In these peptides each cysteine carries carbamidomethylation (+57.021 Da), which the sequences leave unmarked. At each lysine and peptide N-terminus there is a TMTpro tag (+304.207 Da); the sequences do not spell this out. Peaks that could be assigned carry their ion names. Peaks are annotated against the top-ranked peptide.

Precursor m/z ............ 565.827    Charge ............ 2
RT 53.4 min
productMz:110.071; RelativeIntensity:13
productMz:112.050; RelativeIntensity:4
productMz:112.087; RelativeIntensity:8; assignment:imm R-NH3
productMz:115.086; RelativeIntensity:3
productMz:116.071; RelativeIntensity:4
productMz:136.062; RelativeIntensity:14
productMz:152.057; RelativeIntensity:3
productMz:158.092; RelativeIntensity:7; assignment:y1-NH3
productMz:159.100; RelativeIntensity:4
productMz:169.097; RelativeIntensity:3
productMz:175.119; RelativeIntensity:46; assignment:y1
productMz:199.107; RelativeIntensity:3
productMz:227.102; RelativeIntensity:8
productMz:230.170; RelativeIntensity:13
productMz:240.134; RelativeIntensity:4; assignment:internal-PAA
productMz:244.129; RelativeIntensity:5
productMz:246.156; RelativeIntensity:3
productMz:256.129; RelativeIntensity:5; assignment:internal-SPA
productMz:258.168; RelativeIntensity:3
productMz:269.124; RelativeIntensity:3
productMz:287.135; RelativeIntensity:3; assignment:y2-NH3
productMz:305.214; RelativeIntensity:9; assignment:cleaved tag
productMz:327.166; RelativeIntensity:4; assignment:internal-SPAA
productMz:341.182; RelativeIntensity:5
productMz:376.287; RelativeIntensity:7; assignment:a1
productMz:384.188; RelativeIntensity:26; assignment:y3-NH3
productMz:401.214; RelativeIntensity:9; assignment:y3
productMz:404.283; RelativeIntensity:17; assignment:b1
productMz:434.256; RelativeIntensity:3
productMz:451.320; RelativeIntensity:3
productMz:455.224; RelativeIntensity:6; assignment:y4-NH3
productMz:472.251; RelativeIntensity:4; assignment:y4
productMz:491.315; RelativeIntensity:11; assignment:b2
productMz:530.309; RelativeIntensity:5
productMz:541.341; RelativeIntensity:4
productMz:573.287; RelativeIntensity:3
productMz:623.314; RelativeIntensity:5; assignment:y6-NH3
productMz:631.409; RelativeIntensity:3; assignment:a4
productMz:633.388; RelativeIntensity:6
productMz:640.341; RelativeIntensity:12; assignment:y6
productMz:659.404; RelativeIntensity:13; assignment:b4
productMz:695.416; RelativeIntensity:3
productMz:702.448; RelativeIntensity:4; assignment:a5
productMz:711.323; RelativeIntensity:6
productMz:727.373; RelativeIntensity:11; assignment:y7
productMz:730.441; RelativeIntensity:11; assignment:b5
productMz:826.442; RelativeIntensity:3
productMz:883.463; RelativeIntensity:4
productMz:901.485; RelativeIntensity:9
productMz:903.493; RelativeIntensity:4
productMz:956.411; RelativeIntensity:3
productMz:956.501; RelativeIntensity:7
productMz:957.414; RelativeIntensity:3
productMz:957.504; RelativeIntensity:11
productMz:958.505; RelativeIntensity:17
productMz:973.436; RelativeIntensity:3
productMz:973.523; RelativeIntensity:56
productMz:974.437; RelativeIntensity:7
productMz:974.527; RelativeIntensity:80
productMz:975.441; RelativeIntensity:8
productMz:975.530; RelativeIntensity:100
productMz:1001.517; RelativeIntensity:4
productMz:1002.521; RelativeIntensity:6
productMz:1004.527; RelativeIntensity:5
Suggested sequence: VSPAAPER (0.99)
Calculated monoisotopic mass: 1129.6416 Da | Matched intensity: 33% | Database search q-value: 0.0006 | Protein match: Cell surface glycoprotein MUC18 (MCAM, P43121) | Protein's organism: Homo sapiens | Precursor neutral mass: 1129.639 Da | Residues whose order the peaks leave open: P3-A4, P6-E7

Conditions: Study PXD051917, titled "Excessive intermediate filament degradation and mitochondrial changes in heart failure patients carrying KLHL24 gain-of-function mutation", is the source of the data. Derived from Homo sapiens. Peptides were produced with trypsin as the protease. Which instrument and fragmentation? Orbitrap Exploris 480 and HCD.